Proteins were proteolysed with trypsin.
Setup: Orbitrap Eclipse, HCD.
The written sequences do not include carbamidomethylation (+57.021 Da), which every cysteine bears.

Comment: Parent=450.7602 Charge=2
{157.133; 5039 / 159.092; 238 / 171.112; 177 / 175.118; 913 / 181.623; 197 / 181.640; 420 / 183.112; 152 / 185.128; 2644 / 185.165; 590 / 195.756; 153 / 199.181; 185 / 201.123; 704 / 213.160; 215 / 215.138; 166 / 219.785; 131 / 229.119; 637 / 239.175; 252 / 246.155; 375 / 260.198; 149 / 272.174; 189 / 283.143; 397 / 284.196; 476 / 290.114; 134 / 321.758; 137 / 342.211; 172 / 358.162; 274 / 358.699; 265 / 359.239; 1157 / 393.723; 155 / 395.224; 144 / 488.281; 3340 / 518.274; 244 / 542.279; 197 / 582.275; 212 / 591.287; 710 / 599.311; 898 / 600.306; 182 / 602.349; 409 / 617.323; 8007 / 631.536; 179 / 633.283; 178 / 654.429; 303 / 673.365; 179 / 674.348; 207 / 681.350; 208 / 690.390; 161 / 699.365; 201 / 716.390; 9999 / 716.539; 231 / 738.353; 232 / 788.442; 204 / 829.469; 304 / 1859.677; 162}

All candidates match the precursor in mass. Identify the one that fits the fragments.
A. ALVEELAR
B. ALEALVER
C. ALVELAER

A, ALVEELAR.

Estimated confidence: almost certain
Matched peaks: 157.133 a2; 175.118 y1; 185.128 b2; 185.165 internal LV-CO; 201.123 internal VE-CO; 213.160 internal LV; 229.119 internal VE; 246.155 y2; 284.196 b3; 342.211 y3-NH3; 358.162 internal VEE; 358.699 y6++; 359.239 y3; 395.224 b4-H2O; 488.281 y4; 542.279 b5; 599.311 y5-H2O; 617.323 y5; 699.365 y6-NH3; 716.390 y6; 829.469 y7